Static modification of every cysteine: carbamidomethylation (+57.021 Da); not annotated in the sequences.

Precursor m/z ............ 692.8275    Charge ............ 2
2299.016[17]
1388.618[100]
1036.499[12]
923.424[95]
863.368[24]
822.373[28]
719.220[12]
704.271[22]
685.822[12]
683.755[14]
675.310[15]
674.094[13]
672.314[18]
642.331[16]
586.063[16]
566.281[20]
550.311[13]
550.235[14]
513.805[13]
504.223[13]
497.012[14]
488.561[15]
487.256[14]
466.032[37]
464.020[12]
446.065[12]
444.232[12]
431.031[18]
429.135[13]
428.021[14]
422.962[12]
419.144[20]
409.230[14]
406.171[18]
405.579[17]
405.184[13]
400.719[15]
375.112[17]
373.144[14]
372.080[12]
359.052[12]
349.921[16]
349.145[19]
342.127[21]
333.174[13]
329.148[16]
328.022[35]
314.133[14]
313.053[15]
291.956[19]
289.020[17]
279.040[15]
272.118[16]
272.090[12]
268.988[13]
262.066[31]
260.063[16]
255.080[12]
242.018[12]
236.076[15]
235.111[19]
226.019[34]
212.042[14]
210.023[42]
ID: AYNITGSYQPDR
Est. probability: 0.90
Modifications: none; Formula: C60H89N17O21; Matched intensity: 15%; Backbone bonds with an ion: 4 of 11; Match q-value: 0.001; From protein: Transcription factor CSR2 (CSR2, Q12734); Protein positions: 112-123; Neutral mass: 1383.640 Da
Fragment matches:
y8	923.424
y7	822.373
b3	349.145
b2	235.111
b4-18	444.232
y9	1036.499

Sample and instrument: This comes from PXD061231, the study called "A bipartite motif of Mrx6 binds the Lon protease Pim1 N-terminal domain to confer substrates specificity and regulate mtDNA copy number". organism=Saccharomyces cerevisiae. Recorded for this sample: material: mitochondria. The peptides come from proteins digested with trypsin. Acquisition was done on impact II. Peaks come from MaxQuant's processed lists, in which most multiply charged fragments are given as 1+.